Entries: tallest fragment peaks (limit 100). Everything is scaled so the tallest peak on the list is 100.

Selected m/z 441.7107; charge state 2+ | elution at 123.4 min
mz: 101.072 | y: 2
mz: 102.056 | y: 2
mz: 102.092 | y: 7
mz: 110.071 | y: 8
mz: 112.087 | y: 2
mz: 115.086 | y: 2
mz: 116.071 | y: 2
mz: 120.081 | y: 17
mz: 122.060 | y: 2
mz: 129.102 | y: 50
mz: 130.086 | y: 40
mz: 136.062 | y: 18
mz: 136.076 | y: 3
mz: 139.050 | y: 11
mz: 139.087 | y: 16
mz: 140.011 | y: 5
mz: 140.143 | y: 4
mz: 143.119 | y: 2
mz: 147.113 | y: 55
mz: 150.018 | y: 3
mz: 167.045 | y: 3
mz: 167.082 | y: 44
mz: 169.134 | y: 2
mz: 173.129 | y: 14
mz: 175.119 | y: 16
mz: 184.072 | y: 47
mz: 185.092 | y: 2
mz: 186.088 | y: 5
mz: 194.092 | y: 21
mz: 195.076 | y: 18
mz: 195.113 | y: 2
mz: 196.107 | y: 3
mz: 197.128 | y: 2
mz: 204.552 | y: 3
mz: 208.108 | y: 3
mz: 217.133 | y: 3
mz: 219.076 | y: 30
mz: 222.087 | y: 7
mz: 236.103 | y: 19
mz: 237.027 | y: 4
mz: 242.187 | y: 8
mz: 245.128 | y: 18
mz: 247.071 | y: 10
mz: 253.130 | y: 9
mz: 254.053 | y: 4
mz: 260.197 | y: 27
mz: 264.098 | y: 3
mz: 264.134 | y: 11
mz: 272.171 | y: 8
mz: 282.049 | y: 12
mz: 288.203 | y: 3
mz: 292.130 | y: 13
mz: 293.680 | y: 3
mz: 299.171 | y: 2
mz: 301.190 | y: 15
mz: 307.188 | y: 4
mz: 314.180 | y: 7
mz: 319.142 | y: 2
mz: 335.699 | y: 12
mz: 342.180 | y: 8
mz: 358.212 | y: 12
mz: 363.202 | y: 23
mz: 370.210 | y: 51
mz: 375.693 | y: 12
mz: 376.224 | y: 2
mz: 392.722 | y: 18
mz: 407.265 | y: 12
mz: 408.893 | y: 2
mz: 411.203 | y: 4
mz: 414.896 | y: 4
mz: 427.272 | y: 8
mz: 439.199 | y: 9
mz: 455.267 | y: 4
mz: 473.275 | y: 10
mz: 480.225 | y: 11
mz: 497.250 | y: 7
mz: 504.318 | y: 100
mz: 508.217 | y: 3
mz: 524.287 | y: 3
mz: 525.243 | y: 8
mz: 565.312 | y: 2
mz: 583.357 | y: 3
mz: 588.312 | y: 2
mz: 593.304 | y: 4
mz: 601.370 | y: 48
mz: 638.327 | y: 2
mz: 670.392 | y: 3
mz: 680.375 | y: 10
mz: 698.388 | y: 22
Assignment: NS[Phospho]PPFLK
ID confidence: secure, 99%
Calculated monoisotopic mass: 881.4048 Da | Error: +2.3 ppm | Matched intensity: 46% | Backbone bonds with an ion: 5 of 6 | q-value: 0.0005 | Protein match: Zinc finger protein 318 (ZNF318, Q5VUA4) | Residues: 708-714 | Taxon: Homo sapiens | Neutral mass: 881.407 Da | Residues the ladder does not order: N1-S2
Explained peaks:
| m/z | ion |
|---|---|
| 504.318 | y4 |
| 147.113 | y1 |
| 129.102 | y1-H2O |
| 601.370 | y5 |
| 184.072 | b2-H3PO4 |
| 130.086 | y1-NH3 |
| 260.197 | y2 |
| 392.722 | prec-H3PO4++ |
| 120.081 | imm(F) |
| 301.190 | y5++ |
| 282.049 | b2 |
| 335.699 | y6-H3PO4++ |
| 358.212 | int(PFL) |
| 407.265 | y3 |
| 525.243 | b5-H3PO4 |
| 342.180 | int(PPF) |
| 242.187 | y2-H2O |
| 254.053 | a2 |
| 455.267 | int(PPFL) |
| 670.392 | y6-H3PO4 |
| 638.327 | b6-H3PO4 |

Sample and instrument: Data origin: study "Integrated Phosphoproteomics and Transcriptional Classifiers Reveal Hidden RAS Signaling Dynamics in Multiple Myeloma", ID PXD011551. Sample source (organism): Homo sapiens. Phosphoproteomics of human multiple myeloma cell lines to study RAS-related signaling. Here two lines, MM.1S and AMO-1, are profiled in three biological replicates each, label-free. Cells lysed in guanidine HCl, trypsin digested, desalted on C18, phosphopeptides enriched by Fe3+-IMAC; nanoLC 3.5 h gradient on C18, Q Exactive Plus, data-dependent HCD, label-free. Experimental condition: health: multiple myeloma; strain: AMO-1; extract: phosphopeptide enrichment (Fe3+-IMAC). The proteins underwent trypsin digestion. Note that the data were acquired on Q Exactive Plus with HCD fragmentation.